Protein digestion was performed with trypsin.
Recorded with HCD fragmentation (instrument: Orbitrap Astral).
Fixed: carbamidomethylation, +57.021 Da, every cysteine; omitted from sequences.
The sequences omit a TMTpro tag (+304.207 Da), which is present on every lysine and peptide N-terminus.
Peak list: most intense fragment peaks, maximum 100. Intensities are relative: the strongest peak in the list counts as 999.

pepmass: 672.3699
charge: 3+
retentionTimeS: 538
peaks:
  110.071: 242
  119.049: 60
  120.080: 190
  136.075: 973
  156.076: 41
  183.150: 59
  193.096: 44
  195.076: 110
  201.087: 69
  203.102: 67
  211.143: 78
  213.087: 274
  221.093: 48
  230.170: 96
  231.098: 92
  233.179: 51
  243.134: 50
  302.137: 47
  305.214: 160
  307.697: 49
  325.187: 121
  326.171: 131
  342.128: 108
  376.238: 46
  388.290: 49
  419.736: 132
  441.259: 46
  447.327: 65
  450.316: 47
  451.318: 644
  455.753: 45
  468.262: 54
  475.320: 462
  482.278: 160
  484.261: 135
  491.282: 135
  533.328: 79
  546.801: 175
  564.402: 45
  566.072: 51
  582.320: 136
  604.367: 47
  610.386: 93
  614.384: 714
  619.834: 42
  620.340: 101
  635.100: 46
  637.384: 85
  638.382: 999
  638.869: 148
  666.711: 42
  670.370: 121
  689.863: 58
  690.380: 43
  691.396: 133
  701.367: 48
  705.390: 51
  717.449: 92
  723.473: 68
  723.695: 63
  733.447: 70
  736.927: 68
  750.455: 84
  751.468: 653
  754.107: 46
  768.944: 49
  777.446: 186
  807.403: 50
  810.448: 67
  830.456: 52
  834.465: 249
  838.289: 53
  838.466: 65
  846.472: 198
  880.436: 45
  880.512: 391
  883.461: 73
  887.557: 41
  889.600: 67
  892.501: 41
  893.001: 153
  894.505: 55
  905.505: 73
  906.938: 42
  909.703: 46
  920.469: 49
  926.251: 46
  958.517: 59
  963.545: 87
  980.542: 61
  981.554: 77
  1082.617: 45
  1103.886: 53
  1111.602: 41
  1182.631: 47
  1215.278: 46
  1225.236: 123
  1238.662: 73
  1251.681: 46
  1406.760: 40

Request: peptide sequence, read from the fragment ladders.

The precursor at m/z 672.3699, charge 3+, has a neutral mass of 2014.088 Da.

y series (read from the C-terminus; start 19.018, water plus a proton):
y1 451.318: +432.300 = K(+304.21)
y2 614.384: +163.066 = Y
y3 777.446: +163.062 = Y
y4 834.465: +57.019 = G
y5 905.505: +71.040 = A
Taking the last y ion from MH+ leaves 1109.59 = a gap that this step does not resolve

b ions in order from the N-terminus, measured from a proton (1.007):
b2 475.320: +474.313 = a gap that could be A + V, or G + L/I, after taking off the terminal +304.21
b3 638.382: +163.062 = Y
b4 751.468: +113.086 = L/I
b5 880.512: +129.044 = E
b6 981.554: +101.042 = T
b? 1238.662: +257.108 = a gap that could be A + W, or E + Q
Mass difference, last b ion to MH+ minus H2O: 758.42 = a gap that this step does not resolve

b 981.554 plus y 905.505 differs from the neutral mass plus two protons by 129.04 = E

What the steps support is [474.313 Da]YLETEAGYYK; they leave the rest open. L is written for L/I.

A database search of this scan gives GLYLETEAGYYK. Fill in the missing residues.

The gap of 474.313 is [+304.2071]-GL, calculated 474.313.
Its calculated mass is 2014.091 Da, and the precursor gives 2014.088.

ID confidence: 99%
What each peak is: 136.075 = imm. Y | 193.096 = internal-GY-CO | 201.087 = internal-EA | 203.102 = internal-ET-CO | 213.087 = internal-ET-H2O | 221.093 = internal-GY | 231.098 = internal-ET | 243.134 = internal-LE | 302.137 = internal-TEA | 305.214 = cleaved tag | 307.697 = y2++ | 447.327 = a2 | 451.318 = y1 | 475.320 = b2 | 610.386 = a3 | 614.384 = y2 | 638.382 = b3 | 723.473 = a4 | 733.447 = b4-H2O | 751.468 = b4 | 777.446 = y3 | 834.465 = y4 | 880.512 = b5 | 905.505 = y5 | 963.545 = b6-H2O | 981.554 = b6 | 1238.662 = b9